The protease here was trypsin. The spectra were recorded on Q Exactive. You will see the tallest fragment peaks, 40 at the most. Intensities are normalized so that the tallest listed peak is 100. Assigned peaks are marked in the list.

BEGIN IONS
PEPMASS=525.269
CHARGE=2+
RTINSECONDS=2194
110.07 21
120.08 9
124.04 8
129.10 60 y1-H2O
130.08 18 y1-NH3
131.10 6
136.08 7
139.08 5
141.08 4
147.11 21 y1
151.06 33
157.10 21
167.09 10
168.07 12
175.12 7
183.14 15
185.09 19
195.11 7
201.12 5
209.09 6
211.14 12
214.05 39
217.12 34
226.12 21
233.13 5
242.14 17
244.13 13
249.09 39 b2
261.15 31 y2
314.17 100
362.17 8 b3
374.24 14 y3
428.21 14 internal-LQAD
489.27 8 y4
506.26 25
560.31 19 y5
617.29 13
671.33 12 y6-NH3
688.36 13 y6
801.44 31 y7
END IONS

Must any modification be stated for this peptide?
Yes, it carries oxidation on M2.

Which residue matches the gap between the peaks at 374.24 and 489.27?
The step is 115.03; aspartate (D) has residue mass 115.03 and matches it.

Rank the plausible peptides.
TM[Oxidation]LQADINK
Match confidence: near certain, 99%